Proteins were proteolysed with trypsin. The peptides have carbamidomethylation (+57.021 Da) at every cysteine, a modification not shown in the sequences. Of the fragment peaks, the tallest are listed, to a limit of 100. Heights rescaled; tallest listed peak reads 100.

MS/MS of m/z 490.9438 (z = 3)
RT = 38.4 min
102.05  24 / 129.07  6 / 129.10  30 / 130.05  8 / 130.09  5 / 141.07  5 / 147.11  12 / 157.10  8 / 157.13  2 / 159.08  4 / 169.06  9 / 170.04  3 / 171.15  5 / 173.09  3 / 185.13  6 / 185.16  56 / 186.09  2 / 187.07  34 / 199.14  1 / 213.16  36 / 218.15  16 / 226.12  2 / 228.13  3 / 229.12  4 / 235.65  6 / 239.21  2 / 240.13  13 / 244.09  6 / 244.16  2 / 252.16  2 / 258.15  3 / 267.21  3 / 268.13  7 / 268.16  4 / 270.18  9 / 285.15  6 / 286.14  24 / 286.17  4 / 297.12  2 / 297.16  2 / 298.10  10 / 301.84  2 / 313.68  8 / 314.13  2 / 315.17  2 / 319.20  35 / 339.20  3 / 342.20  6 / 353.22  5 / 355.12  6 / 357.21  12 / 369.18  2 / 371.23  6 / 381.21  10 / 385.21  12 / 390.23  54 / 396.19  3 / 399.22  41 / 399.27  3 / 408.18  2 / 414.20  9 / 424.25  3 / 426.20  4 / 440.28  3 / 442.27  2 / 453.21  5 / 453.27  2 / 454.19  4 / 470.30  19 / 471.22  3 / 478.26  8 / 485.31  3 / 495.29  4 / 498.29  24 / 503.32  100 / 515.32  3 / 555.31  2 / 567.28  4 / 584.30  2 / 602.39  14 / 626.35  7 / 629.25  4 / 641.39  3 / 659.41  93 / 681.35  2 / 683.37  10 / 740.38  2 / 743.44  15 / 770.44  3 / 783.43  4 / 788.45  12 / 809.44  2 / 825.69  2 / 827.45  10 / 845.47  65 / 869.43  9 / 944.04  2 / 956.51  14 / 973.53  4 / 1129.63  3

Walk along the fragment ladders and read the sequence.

The 3+ precursor ion, m/z 490.9438, has neutral mass 1469.810 Da.

Stepping through the y ions from the C-terminus, beginning from water plus a proton (19.018):
y1 147.11: +128.09 = K
y2 218.15: +71.04 = A
y3 319.20: +101.05 = T
y4 390.23: +71.03 = A
y5 503.32: +113.09 = L/I
y6 602.39: +99.07 = V
y7 659.41: +57.02 = G
y8 788.45: +129.04 = E
y9 845.47: +57.02 = G
y10 973.53: +128.06 = Q
Delta (MH+ - last y): 497.29 = a gap, left open

b series read N-terminus first; origin at a proton (1.007):
b2 213.16: +212.15 = a gap that could be L/I + V
b3 342.20: +129.04 = E
b4 399.22: +57.02 = G
b5 498.29: +99.07 = V
b6 626.35: +128.06 = Q
b7 683.37: +57.02 = G
b? 869.43: +186.06 = a gap that could be W, or A + D, or E + G

These steps get as far as (212.15 Da)EGVQGEGVLATAK, leaving the gaps open. Mass does not tell L from I, so L stands for either.

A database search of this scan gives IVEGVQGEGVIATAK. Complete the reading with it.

IV accounts for the 212.15 gap (calc. 212.152).
The whole peptide comes to 1469.809 Da, against 1469.810 measured.

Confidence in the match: 99%
Fragment ions: Imm-E 102.05, y1-H2O 129.10, y1-NH3 130.09, y1 147.11, int GV 157.10, int IA-CO 157.13, int EG-CO 159.08, int EG-H2O 169.06, int AT 173.09, int IA 185.13, a2 185.16, int QG 186.09, int EG 187.07, b2 213.16, y2 218.15, int VQ 228.13, int VE 229.12, int GEG 244.09, y5²⁺ 252.16, int VEG-H2O 268.13, int IAT-H2O 268.16, int GVI 270.18, int GVQ 285.15, int VEG 286.14, int IAT 286.17, y3 319.20, b3 342.20, int IATA 357.21, a4 371.23, b4-H2O 381.21, int VEGV 385.21, y4 390.23, b4 399.22, int EGVQ 414.20, a5 470.30, y10-H2O²⁺ 478.26, y5-H2O 485.31, b5 498.29, y5 503.32, y6 602.39, b6 626.35, y7 659.41, b7 683.37, y8-H2O 770.44, y8 788.45, y9-H2O 827.45, y9 845.47, b9 869.43, y10-NH3 956.51, y10 973.53